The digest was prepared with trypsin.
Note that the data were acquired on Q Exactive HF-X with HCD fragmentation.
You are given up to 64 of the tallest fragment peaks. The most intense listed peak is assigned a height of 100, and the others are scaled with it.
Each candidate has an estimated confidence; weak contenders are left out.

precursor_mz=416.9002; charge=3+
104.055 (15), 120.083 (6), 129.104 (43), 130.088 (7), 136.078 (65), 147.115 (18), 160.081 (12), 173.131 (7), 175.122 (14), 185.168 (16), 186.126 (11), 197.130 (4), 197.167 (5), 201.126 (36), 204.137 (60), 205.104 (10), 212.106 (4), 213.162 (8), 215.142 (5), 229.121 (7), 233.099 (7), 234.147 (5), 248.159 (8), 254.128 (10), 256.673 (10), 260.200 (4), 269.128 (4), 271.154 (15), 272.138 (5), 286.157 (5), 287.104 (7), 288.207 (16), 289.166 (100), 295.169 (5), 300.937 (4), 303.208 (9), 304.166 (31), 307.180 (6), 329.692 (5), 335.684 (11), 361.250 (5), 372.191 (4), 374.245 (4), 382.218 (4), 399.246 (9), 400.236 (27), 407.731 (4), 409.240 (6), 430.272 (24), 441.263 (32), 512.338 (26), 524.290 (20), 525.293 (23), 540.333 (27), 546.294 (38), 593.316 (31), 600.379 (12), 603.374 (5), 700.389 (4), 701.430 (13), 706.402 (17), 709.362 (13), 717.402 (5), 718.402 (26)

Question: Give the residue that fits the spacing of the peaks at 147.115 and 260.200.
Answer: A difference of 113.085 is observed; it matches leucine or isoleucine (L/I), residue mass 113.084.

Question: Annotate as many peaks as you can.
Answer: y1 at 147.115 | y2 at 260.200 | y3 at 374.245 | y5 at 546.294 | y6 at 709.362 | b4 at 441.263 | b5 at 540.333 | y1-H2O at 129.104 | y1-NH3 at 130.088 | a5 at 512.338 | internal GDN at 287.104 | imm(Y) at 136.078

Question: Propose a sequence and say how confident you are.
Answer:
1) GRINVYGDNLK	0.99